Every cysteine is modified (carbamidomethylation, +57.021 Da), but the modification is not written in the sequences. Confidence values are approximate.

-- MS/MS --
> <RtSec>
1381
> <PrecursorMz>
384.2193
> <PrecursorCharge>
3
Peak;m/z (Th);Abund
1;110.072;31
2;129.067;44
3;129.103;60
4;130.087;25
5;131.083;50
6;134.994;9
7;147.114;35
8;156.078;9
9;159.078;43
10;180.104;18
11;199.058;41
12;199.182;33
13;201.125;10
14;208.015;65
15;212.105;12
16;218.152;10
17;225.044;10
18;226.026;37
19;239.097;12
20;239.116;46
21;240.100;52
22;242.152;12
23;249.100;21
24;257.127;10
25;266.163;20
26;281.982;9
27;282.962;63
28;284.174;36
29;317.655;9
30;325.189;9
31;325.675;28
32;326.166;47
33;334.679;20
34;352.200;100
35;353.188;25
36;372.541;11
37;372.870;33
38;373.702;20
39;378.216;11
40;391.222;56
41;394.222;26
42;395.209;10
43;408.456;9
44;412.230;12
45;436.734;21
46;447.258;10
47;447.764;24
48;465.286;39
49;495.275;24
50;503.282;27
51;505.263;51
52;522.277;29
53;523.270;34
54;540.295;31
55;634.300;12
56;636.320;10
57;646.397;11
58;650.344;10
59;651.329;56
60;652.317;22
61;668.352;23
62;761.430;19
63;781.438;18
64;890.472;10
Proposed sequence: QQLLQQQHK
Est. probability: 50%
Next best: QQLIQQQHK, 50%
The I/L forms fit the peaks equally well.
Neutral mass: 1149.636 Da
Annotation (top candidate): immonium H (110.07) | y1-H2O (129.10) | y1-NH3 (130.09) | y1 (147.11) | b2-H2O (239.12) | b2-NH3 (240.10) | QL internal (242.15) | b2 (257.13) | y2-H2O (266.16) | y2 (284.17) | y5-NH3^2 (326.17) | y5^2 (334.68) | b3-H2O (352.20) | b3-NH3 (353.19) | parent-H2O^3 (378.22) | y6^2 (391.22) | y3-H2O (394.22) | y3-NH3 (395.21) | y3 (412.23) | y7^2 (447.76) | b4-H2O (465.29) | y8-NH3^2 (503.28) | y4-NH3 (523.27) | y4 (540.30) | y5-NH3 (651.33) | y5 (668.35) | y6 (781.44)

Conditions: The sample was sourced from Homo sapiens. Fragmentation: HCD.